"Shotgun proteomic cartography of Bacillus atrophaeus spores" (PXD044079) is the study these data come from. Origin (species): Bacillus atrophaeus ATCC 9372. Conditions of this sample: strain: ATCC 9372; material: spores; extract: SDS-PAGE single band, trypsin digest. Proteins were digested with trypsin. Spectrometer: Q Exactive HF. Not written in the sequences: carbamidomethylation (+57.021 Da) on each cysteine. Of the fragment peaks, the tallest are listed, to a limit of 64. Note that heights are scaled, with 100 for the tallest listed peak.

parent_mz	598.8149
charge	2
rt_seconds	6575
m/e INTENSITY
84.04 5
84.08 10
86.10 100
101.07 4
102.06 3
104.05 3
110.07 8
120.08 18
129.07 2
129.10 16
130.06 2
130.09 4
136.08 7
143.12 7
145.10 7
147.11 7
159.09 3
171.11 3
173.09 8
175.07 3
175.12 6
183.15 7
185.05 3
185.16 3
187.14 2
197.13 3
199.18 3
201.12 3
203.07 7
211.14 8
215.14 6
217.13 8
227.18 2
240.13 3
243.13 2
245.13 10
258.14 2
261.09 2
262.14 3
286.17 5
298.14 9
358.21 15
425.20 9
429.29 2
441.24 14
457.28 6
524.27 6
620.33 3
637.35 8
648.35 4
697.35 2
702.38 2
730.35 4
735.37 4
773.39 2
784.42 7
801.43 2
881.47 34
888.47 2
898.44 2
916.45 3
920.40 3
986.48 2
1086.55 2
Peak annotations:
147.11  y(1) +K
262.14  y(2) +D
425.20  y(3) +Y
524.27  y(4) +V
637.35  y(5) +L
784.42  y(6) +F
881.47  y(7) +P
441.24  y(7)(2+)
203.07  b(2) +DS
129.10  y(1)-18
130.09  y(1)-17
185.05  b(2)-18
298.14  b(3)-18
175.07  a(2)
183.15  internal-IP-28
201.12  internal-SI
211.14  internal-IP
217.13  internal-PF-28
245.13  internal-PF
358.21  internal-IPF
457.28  internal-PFLV
735.37  internal-PFLVYD
84.08  imm(K-17)
86.10  imm(L/I)
120.08  imm(F)
136.08  imm(Y)
Putative peptide: DSIPFLVYDK
Confidence in the match: 99%
Calculated mass: 1195.6125 Da
Mass error: +2.3 ppm
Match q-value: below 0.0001
Protein match: Outer spore coat protein (Insoluble fraction) (BATR1942_03520, A0ABM5LUY9)
Precursor neutral mass: 1195.615 Da
Residues whose order the peaks leave open: D1-S2